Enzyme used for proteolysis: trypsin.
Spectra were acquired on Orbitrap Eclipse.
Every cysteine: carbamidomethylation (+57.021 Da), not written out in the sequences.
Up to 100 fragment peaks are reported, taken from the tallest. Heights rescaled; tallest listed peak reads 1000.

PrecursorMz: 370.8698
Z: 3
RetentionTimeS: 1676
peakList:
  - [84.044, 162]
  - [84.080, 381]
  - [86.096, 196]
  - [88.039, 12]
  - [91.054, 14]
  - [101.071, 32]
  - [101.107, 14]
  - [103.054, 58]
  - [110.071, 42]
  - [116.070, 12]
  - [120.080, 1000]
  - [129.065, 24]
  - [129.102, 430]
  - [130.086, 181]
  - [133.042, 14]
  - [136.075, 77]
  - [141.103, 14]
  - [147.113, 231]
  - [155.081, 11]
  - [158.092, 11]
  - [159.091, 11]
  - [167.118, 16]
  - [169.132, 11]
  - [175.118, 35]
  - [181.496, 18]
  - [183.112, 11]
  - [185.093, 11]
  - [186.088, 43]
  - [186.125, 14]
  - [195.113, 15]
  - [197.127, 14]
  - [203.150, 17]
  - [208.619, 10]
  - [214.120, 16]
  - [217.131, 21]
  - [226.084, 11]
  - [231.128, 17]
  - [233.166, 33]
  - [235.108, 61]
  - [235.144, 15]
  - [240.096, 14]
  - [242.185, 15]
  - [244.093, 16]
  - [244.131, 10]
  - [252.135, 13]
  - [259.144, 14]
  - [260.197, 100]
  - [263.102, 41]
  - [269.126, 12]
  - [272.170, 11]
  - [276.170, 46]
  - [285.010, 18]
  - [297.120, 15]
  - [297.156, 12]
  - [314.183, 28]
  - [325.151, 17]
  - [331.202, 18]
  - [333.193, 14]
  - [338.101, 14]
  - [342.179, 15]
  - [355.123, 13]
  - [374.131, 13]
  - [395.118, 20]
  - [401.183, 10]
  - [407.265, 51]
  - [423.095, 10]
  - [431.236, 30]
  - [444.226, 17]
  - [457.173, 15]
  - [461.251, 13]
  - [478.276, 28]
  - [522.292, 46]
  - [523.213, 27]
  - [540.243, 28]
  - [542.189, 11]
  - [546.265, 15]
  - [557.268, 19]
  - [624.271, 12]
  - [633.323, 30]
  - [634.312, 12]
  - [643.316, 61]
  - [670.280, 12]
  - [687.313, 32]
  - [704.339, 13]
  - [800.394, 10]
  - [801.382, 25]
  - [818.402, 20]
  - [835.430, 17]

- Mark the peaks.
  y1 +K at 147.11; y2 +L at 260.20; y3 +F at 407.27; y4 +D at 522.29; y7 +GQQ at 835.43; b2 +FK at 276.17; b3 +G at 333.19; b4 +Q at 461.25; b4++ at 231.13; b6 +QD at 704.34; y1-H2O at 129.10; y1-NH3 at 130.09; y2-H2O at 242.19; y5-NH3 at 633.32; y7-NH3 at 818.40; b2-NH3 at 259.14; b3-H2O++ at 158.09; b4-NH3 at 444.23; b6-NH3 at 687.31; int GQ at 186.09; int KG at 186.13; int DF-CO at 235.11; int QD at 244.09; int DF at 263.10; int KGQ at 314.18; imm(Q-NH3) at 84.04; imm(K-NH3) at 84.08; imm(L/I) at 86.10; imm(D) at 88.04; imm(Q) at 101.07; imm(K) at 101.11; imm(F) at 120.08

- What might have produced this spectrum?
  FKGQQDFLK, 0.99

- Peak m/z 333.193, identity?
  The peak at m/z 333.193 is the ion b3, which here means the first 3 residues (FKG), charge 1+.

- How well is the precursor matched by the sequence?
  Theory gives m/z 370.8696; the error is then +0.6 ppm.

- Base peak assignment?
  m/z 120.080 is identified as imm(F), representing the immonium ion of phenylalanine.

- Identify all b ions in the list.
  b2, b3, b4 and b6.